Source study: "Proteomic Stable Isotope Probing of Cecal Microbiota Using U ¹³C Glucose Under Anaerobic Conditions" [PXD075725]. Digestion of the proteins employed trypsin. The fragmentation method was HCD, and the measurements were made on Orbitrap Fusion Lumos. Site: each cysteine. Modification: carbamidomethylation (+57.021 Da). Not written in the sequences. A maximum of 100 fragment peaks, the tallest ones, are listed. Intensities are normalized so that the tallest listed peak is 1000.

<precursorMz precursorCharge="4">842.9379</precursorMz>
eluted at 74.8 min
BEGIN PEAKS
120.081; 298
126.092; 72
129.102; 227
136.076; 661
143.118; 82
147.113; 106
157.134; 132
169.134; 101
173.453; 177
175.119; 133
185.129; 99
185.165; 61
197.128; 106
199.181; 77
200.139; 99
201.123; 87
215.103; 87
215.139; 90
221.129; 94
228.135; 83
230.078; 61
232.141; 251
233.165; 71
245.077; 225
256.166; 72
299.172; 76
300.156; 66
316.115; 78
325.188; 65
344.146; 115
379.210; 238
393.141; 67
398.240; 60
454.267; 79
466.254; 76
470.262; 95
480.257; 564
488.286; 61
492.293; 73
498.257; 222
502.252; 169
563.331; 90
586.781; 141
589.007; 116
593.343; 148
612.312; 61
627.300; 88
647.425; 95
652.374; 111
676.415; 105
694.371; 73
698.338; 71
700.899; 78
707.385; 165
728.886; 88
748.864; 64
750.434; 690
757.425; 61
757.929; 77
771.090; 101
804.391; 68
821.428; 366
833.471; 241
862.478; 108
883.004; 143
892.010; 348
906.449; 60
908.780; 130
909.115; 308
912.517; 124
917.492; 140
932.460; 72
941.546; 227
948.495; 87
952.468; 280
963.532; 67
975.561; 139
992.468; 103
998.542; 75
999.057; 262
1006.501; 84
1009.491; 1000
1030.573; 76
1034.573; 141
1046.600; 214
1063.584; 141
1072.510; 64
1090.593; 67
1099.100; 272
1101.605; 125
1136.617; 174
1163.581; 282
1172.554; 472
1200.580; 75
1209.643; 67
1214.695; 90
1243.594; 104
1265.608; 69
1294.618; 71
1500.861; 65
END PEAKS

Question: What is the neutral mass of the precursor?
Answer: 3367.722 Da [(m/z − 1.00728) × 4].

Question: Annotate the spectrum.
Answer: 120.081 = imm(F), 136.076 = imm(Y), 157.134 = a2, 169.134 = internal-PV-CO, 175.119 = y1, 185.129 = b2, 197.128 = internal-PV, 200.139 = internal-AK, 215.103 = internal-VD, 215.139 = internal-IT, 228.135 = internal-NI, 232.141 = y2, 245.077 = internal-DE, 256.166 = b3, 300.156 = internal-IAD, 316.115 = internal-DEA, 344.146 = internal-VDE, 379.210 = y3, 454.267 = internal-KEPV, 480.257 = y4, 488.286 = b10^2, 492.293 = b5, 498.257 = internal-PSVVD, 563.331 = b6, 586.781 = y10^2, 593.343 = y5, 627.300 = internal-PSVVDE, 652.374 = b13^2, 676.415 = b7, 700.899 = b14^2, 707.385 = y6, 750.434 = b15^2, 821.428 = y7, 833.471 = b17-H2O^2, 862.478 = b9, 883.004 = b18-H2O^2, 892.010 = b18^2, 941.546 = b19^2, 952.468 = y8, 975.561 = b10, 992.468 = y9-NH3, 999.057 = b20^2, 1009.491 = y9, 1046.600 = b11, 1063.584 = b21^2, 1090.593 = b22-NH3^2, 1099.100 = b22^2, 1172.554 = y10, 1243.594 = y11

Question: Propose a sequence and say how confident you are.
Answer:
  IAAVHAIADLAKEPVPSVVDEAYGMNNITFGR [0.99]

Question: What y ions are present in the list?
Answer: y1, y2, y3, y4, y5, y6, y7, y8, y9, y10 and y11.

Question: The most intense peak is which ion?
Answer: At m/z 1009.491: y9, corresponding to the last 9 residues (GMNNITFGR), charge 1+.

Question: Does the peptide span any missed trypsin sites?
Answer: The enzyme failed to cut after K12, giving a count of 1.

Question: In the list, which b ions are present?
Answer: b2, b3, b5, b6, b7, b9, b10, b11, b13, b14, b15, b18, b19, b20, b21 and b22.